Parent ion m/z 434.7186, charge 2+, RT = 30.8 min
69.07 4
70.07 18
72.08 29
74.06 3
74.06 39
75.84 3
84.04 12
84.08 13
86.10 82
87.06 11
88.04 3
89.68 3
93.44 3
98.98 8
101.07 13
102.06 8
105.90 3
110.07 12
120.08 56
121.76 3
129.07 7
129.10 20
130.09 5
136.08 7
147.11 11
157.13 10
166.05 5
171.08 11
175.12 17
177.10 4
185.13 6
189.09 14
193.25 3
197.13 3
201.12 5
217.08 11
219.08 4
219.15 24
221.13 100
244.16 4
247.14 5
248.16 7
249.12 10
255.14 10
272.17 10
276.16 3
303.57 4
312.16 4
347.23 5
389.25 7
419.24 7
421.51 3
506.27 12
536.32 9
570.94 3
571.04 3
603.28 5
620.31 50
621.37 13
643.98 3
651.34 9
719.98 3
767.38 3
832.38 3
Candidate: TFNSFPR (very high)
Modifications: none; Elemental formula: C40H57N11O11; Bond coverage: 6 of 6; Source protein: tRNA methyltransferase 10 homolog C (TRMT10C, Q2KI45); Protein's organism: Bos taurus; Residues whose order the peaks leave open: none
What each peak is: 70.07 [imm(P)] | 74.06 [a1] | 87.06 [imm(N)] | 120.08 [imm(F)] | 175.12 [y1] | 221.13 [a2] | 249.12 [b2] | 255.14 [y2-NH3] | 272.17 [y2] | 419.24 [y3] | 506.27 [y4] | 603.28 [y5-NH3] | 620.31 [y5] | 767.38 [y6]

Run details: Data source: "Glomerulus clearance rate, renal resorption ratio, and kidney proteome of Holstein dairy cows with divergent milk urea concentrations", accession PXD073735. Sample: Bos taurus. Conditions of this sample: strain: German Holstein; material: kidney cortex and medulla; medium: total mixed ration, 15% crude protein. The digesting enzyme was trypsin. The spectra were recorded on Q Exactive HF.